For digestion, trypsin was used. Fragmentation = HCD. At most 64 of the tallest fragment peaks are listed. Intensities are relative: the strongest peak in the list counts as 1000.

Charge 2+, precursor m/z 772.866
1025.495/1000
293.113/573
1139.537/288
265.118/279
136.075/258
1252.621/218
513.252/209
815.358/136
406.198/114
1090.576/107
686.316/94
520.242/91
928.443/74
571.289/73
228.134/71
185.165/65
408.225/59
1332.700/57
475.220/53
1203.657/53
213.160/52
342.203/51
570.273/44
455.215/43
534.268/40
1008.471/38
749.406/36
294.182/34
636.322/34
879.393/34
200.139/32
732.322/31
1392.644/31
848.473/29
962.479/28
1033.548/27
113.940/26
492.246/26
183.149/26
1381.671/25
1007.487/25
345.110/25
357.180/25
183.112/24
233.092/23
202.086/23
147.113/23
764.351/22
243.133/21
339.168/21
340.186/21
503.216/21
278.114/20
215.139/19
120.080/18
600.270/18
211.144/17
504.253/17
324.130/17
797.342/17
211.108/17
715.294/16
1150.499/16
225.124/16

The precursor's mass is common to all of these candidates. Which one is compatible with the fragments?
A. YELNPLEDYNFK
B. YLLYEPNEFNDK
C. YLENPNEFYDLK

A, namely YELNPLEDYNFK.

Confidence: very strong
Fragment ions: 120.080 -> imm F, 136.075 -> imm Y, 147.113 -> y1, 183.149 -> int(PL-CO), 200.139 -> int(LN-CO), 211.144 -> int(PL), 215.139 -> int(EL-CO), 225.124 -> int(EL-H2O), 228.134 -> int(LN), 243.133 -> int(EL), 265.118 -> a2, 278.114 -> int(YN), 293.113 -> b2, 294.182 -> y2, 339.168 -> int(ELN-H2O), 340.186 -> int(PLE), 357.180 -> int(ELN), 406.198 -> b3, 408.225 -> y3, 455.215 -> int(PLED), 492.246 -> a4, 503.216 -> b4-NH3, 513.252 -> y8^2, 520.242 -> b4, 570.273 -> y9^2, 571.289 -> y4, 600.270 -> b5-NH3, 686.316 -> y5, 732.322 -> int(PLEDYN), 764.351 -> prec-NH3^2, 797.342 -> y6-H2O, 815.358 -> y6, 928.443 -> y7, 1007.487 -> y8-H2O, 1008.471 -> y8-NH3, 1025.495 -> y8, 1139.537 -> y9, 1252.621 -> y10, 1381.671 -> y11